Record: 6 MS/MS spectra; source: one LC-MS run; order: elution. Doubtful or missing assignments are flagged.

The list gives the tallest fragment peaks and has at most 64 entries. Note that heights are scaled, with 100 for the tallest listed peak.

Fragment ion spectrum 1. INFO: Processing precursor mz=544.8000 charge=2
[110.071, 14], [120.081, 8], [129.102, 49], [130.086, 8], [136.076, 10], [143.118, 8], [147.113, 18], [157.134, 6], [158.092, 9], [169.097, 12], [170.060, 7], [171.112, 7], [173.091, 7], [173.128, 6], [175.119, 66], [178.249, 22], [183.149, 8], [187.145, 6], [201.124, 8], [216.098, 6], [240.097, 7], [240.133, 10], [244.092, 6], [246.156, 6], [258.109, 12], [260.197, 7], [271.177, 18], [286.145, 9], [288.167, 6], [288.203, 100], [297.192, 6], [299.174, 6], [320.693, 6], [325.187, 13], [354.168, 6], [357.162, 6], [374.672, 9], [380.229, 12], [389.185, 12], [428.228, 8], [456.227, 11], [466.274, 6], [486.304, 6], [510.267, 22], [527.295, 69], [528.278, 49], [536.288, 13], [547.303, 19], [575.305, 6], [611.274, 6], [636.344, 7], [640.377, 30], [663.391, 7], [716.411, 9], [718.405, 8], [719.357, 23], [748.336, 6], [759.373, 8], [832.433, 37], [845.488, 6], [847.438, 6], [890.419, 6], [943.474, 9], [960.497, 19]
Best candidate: KQLGDIMQR
Chance of being right: 0.95
Other candidates: none in contention
Backbone bonds with an ion: 5 of 8 | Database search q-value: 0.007
Assignments:
* 175.119 = y1
* 547.303 = y4
* 719.357 = y6
* 832.433 = y7
* 960.497 = y8
* 158.092 = y1-17
* 943.474 = y8-17
* 240.133 = b2-17
* 536.288 = prec-17^2+
* 299.174 = int. QLG

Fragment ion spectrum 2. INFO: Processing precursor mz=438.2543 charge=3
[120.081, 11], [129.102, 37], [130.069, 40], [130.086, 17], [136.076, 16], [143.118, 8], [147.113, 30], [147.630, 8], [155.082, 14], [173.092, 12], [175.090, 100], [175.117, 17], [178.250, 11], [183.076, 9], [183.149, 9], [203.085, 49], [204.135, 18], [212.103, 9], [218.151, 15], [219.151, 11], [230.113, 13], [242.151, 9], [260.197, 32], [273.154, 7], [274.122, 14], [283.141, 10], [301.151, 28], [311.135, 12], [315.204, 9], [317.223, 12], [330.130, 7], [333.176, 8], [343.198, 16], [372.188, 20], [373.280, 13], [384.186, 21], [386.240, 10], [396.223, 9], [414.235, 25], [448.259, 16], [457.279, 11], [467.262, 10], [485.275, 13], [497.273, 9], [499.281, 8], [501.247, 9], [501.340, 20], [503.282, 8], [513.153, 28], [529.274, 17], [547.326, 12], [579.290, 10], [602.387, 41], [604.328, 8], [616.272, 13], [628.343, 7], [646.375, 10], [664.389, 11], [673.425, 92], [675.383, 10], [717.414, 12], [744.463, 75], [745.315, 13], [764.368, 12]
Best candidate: none found
Part of the spectrum fits: MAATGAIIK (2+), giving y1 147.113, b2 203.085, y2 260.197, b3 274.122, y3 373.280, y5 501.340, y6 602.387, y7 673.425, y8 744.463

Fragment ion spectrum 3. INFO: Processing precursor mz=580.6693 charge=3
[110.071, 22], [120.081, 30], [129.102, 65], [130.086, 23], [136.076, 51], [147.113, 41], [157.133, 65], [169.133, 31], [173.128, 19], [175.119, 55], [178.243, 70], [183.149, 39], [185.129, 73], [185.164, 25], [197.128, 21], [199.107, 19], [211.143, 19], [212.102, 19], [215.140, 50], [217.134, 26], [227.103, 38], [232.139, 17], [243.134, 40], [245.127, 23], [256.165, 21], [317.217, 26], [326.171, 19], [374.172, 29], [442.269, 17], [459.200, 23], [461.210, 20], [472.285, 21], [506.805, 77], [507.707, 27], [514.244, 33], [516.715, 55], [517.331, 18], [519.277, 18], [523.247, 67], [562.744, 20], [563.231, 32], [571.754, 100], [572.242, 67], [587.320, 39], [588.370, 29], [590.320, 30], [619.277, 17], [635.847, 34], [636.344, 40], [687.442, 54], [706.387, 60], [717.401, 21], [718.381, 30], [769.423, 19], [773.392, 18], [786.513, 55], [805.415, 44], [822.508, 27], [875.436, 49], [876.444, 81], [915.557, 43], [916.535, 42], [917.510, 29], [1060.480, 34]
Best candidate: IKALLPGEISQASGEVK
Chance of being right: 0.90
Other candidates: none in contention
Backbone bonds with an ion: 6 of 16 | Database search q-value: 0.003
Assignments:
* 147.113 = y1
* 519.277 = y5
* 590.320 = y6
* 718.381 = y7
* 805.415 = y8
* 822.508 = b8
* 129.102 = y1-18
* 130.086 = y1-17

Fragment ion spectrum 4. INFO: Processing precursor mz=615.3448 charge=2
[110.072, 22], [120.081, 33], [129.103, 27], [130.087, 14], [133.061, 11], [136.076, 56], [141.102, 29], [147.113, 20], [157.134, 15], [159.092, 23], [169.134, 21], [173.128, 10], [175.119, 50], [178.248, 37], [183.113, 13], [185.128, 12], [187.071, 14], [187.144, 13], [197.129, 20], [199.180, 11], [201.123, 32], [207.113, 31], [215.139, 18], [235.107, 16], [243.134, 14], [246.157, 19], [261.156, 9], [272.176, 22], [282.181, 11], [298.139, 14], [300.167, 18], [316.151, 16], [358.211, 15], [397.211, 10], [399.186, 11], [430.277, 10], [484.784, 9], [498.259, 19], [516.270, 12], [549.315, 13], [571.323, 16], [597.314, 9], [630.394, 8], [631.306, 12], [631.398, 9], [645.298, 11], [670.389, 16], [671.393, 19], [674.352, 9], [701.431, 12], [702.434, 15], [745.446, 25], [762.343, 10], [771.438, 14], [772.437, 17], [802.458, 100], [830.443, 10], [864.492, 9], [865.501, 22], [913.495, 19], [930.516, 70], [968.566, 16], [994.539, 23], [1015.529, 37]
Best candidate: IWQGPVFQVR
Chance of being right: 0.85
Other candidates: none in contention
Backbone bonds with an ion: 4 of 9 | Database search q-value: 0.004
Assignments:
* 175.119 = y1
* 549.315 = y4
* 802.458 = y7
* 930.516 = y8
* 300.167 = b2
* 913.495 = y8-17
* 272.176 = a2
* 571.323 = int. PVFQV
* 120.081 = imm F
* 159.092 = imm W
Likely also present: AYEYASLLAAR (2+), giving b2 235.107, y2 246.157, y4 430.277, y6 630.394, y7 701.431, y8 864.492

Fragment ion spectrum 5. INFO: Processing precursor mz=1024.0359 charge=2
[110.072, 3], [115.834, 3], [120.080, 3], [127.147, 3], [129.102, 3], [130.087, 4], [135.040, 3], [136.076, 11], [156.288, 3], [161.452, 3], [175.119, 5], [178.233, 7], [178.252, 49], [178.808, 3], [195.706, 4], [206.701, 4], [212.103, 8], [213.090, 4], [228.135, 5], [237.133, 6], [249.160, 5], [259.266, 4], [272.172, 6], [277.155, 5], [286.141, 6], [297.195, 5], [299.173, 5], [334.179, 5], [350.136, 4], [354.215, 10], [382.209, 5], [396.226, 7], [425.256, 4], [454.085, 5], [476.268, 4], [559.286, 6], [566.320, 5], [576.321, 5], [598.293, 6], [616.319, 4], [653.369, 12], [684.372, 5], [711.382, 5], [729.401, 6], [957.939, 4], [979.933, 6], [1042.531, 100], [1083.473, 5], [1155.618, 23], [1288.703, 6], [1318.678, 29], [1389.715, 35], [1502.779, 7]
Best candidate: YLGPGGLAYIPYEGNPLPR
Chance of being right: 0.99
Other candidates: none in contention
Backbone bonds with an ion: 9 of 18 | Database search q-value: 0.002
Assignments:
* 175.119 = y1
* 272.172 = y2
* 653.369 = y6
* 1042.531 = y9
* 1155.618 = y10
* 1318.678 = y11
* 1389.715 = y12
* 277.155 = b2
* 334.179 = b3
* 729.401 = b8
* 711.382 = b8-18
* 249.160 = a2
* 212.103 = int. NP
* 228.135 = int. GGL
* 299.173 = int. GGLA
* 350.136 = int. YEG
* 382.209 = int. GNPL
* 396.226 = int. PGGLA
* 559.286 = int. PGGLAY
* 136.076 = imm Y

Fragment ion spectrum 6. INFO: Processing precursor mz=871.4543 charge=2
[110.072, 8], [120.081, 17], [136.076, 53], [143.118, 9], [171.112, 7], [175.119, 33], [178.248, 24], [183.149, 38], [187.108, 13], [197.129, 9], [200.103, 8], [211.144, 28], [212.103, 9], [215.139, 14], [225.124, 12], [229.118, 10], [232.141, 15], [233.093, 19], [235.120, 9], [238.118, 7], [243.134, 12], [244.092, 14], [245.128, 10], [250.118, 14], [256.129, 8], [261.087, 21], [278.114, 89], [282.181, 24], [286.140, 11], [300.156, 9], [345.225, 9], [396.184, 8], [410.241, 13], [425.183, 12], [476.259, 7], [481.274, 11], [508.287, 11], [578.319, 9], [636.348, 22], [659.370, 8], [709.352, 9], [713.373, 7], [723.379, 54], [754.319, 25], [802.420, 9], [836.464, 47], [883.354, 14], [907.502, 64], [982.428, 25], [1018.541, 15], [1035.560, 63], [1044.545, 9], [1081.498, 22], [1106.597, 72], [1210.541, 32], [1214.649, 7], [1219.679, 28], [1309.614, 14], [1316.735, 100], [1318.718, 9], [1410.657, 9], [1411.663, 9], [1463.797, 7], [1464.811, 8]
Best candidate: not identified
Part of the spectrum fits: YNFPLAQALSGAYLGR (2+), giving y1 175.119, y2 232.141, b2 278.114, y3 345.225, b3 425.183, y4 508.287, y6 636.348, y7 723.379, y8 836.464, y9 907.502, b9 1018.541, y10 1035.560, y11 1106.597, y12 1219.679, y13 1316.735, y14 1463.797

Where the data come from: Sample: Moorella thermoacetica ATCC 39073. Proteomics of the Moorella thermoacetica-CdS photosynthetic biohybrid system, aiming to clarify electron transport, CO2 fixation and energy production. Recorded for this sample: strain: ATCC 39073. The enzyme used for digestion was trypsin. Mass spectrometer Orbitrap Fusion Lumos, fragmentation HCD.